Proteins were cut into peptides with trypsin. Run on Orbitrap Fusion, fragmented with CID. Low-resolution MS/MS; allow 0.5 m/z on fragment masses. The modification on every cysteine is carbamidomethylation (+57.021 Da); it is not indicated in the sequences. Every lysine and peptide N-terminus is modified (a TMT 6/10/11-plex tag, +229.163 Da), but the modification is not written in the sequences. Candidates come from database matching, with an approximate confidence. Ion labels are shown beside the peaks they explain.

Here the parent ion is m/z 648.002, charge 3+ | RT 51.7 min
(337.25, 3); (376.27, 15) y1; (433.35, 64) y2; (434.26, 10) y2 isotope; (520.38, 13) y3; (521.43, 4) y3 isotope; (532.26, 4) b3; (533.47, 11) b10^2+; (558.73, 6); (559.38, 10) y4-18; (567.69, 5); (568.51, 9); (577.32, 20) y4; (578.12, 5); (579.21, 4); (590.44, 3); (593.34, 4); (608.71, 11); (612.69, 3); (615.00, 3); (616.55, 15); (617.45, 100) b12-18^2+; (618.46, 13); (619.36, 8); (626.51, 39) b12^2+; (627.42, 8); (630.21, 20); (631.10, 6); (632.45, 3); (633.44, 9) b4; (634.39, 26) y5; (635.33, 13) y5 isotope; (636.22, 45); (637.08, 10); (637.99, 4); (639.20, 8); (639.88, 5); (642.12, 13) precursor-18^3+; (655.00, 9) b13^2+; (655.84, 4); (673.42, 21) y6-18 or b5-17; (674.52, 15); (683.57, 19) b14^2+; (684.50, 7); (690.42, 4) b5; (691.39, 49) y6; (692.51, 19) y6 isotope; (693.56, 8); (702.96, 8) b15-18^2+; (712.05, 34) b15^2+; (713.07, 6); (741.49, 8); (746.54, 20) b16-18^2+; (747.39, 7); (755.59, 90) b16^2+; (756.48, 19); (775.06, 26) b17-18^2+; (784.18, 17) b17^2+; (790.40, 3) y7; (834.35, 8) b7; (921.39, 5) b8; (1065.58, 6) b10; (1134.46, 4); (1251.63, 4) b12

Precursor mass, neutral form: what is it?
In daltons, 1940.984, from (m/z − 1.00728) × 3.

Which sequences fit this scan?
* TNSTGGSSGSSVGGGSGK - 99%

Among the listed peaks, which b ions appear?
b3, b4, b5, b7, b8, b10, b12, b13, b14, b15, b16 and b17.

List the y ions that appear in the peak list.
y1, y2, y3, y4, y5, y6 and y7.

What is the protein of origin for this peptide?
ELKS/Rab6-interacting/CAST family member 1 (ERC1, Q8IUD2), residues 35 to 52.